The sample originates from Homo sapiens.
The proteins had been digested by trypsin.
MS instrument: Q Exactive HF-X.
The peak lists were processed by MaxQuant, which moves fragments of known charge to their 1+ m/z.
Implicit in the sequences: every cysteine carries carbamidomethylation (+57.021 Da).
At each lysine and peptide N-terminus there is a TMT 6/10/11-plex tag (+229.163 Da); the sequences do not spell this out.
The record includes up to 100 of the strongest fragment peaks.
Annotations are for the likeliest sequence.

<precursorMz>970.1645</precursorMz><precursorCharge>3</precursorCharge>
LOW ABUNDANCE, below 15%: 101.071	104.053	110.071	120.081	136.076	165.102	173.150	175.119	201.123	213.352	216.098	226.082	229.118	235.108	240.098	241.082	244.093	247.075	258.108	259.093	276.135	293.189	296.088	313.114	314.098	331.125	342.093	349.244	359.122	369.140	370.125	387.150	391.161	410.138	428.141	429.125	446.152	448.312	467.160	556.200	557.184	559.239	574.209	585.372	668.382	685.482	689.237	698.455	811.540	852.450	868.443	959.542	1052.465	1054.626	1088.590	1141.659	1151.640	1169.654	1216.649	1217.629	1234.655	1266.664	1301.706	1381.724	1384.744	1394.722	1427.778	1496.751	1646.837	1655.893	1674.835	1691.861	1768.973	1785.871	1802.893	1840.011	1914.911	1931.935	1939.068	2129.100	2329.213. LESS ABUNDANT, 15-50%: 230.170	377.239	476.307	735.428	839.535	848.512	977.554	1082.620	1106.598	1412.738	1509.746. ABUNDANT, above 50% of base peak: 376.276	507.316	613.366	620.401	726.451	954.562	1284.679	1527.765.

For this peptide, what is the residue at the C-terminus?
It is lysine (K).

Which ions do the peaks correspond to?
376.28 = y1 +K | 507.32 = y2 +M | 620.40 = y3 +L | 735.43 = y4 +D | 848.51 = y5 +L | 977.55 = y6 +E | 1106.60 = y7 +E | 1234.66 = y8 +Q | 1381.72 = y9 +F | 1496.75 = y10 +D | 377.24 = b1 +F | 476.31 = b2 +V | 613.37 = b3 +H | 726.45 = b4 +L | 839.54 = b5 +L | 954.56 = b6 +D | 1082.62 = b7 +Q | 1169.65 = b8 +S | 1284.68 = b9 +D | 1412.74 = b10 +Q | 1527.77 = b11 +D | 1674.84 = b12 +F | 1802.89 = b13 +Q | 1931.94 = b14 +E | 959.54 = y6-18 | 1088.59 = y7-18 | 1216.65 = y8-18 | 1217.63 = y8-17 | 1151.64 = b8-18 | 1266.66 = b9-18 | 1394.72 = b10-18 | 1509.75 = b11-18 | 1785.87 = b13-17 | 1914.91 = b14-17 | 349.24 = a1 | 448.31 = a2 | 585.37 = a3 | 698.46 = a4 | 811.54 = a5 | 1054.63 = a7 | 1141.66 = a8 | 1384.74 = a10 | 1646.84 = a12 | 201.12 = int LD-28 | 216.10 = int QS | 229.12 = int LD | 240.10 = int QE-18 | 241.08 = int EE-18 | 244.09 = int DQ | 258.11 = int QE | 259.09 = int EE | 276.14 = int FQ | 313.11 = int DQS-18 | 331.13 = int DQS | 359.12 = int DQD | 369.14 = int QEE-18 | 387.15 = int QEE | 391.16 = int QDF | 446.15 = int DQSD | 101.07 = immonium Q | 104.05 = immonium M | 110.07 = immonium H | 120.08 = immonium F | 230.17 = cleaved tag

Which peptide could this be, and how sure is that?
FVHLLDQSDQDFQEELDLMK
Match confidence: 99%